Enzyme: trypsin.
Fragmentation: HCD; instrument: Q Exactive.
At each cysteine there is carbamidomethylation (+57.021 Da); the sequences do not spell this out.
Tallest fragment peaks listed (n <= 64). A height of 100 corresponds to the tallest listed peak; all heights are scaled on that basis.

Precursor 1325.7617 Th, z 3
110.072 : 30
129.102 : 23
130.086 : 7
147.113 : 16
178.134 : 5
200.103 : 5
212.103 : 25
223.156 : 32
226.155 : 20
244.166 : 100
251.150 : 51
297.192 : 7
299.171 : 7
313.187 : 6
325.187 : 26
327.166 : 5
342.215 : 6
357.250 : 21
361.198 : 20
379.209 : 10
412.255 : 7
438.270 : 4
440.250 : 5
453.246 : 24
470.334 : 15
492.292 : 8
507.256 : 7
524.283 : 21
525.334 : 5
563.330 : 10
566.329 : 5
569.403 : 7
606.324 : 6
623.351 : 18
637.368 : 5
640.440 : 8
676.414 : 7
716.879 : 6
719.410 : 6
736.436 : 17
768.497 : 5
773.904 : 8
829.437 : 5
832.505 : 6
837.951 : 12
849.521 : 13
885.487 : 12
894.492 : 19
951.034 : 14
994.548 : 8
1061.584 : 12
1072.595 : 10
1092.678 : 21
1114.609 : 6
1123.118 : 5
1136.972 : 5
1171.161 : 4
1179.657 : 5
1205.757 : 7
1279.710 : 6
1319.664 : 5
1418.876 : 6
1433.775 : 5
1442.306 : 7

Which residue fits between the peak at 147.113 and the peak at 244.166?
The interval measures 97.053 and matches proline (P), residue mass 97.053.

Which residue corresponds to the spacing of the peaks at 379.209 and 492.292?
Gap 113.083: leucine or isoleucine (L/I), residue mass 113.084.

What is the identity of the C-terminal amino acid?
Lysine, written K.

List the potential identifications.
* HLQLAIRNDEELNKLLSGVTIAQGGVLPNIQAVLLPK (0.99)

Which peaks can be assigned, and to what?
m/z 147.11: y1
m/z 244.17: y2
m/z 357.25: y3
m/z 470.33: y4
m/z 569.40: y5
m/z 640.44: y6
m/z 768.50: y7
m/z 1092.68: y10
m/z 1205.76: y11
m/z 1418.88: y14
m/z 251.15: b2
m/z 379.21: b3
m/z 492.29: b4
m/z 563.33: b5
m/z 676.41: b6
m/z 1061.58: b9
m/z 1319.66: b11
m/z 716.88: b12^2+
m/z 773.90: b13^2+
m/z 837.95: b14^2+
m/z 894.49: b15^2+
m/z 951.03: b16^2+
m/z 994.55: b17^2+
m/z 1072.60: b19^2+
m/z 1123.12: b20^2+
m/z 1179.66: b21^2+
m/z 1442.31: b27^2+
m/z 129.10: y1-H2O
m/z 130.09: y1-NH3
m/z 226.16: y2-H2O
m/z 361.20: b3-H2O
m/z 829.44: b14-NH3^2+
m/z 885.49: b15-H2O^2+
m/z 1114.61: b20-NH3^2+
m/z 223.16: a2
m/z 200.10: int(AQ)
m/z 212.10: int(PN)
m/z 299.17: int(QAV)
m/z 313.19: int(QLA)
m/z 325.19: int(LPN)
m/z 412.26: int(IQAV)
m/z 438.27: int(LPNI)
m/z 453.25: int(PNIQ)
m/z 524.28: int(PNIQA)
m/z 623.35: int(PNIQAV)
m/z 110.07: imm(H)

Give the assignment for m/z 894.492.
Peak at m/z 894.492, assigned b15^2+: the first 15 residues (HLQLAIRNDEELNKL), charge 2+.

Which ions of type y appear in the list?
y1, y2, y3, y4, y5, y6, y7, y10, y11 and y14.

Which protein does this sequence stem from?
Histone H2A (BOX15_Mlig006486g1, A0A267EPL1), residues 100 to 136; number of other genes with the same peptide: 3.